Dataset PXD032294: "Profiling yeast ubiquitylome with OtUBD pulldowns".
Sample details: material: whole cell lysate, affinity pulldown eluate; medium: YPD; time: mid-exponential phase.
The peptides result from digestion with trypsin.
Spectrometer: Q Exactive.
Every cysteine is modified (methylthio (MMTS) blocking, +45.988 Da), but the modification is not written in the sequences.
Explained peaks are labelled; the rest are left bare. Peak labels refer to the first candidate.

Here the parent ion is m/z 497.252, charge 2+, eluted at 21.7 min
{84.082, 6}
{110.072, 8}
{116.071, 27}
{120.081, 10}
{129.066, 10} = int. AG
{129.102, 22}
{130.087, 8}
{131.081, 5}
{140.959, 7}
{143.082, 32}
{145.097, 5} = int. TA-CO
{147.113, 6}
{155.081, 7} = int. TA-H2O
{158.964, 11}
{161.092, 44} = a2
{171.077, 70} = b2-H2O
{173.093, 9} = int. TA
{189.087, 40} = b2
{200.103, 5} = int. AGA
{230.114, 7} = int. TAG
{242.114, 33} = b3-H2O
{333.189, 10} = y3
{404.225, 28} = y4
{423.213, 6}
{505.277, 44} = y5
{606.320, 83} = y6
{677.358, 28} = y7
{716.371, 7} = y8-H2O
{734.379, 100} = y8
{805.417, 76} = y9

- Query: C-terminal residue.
  Arginine, written R.

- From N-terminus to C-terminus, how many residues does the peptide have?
  Peptide length = 11 residues.

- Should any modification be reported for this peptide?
  The answer is no.

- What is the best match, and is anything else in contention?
  STAGATTATGR (near certain)

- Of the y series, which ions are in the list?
  y3, y4, y5, y6, y7, y8 and y9.

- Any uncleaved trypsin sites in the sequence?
  Missed sites: 0.

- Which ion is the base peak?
  The signal at m/z 734.379 is annotated y8: the last 8 residues (GATTATGR), charge 1+.

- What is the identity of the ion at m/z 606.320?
  m/z 606.320 is assigned as y6, that is, the last 6 residues (TTATGR), charge 1+.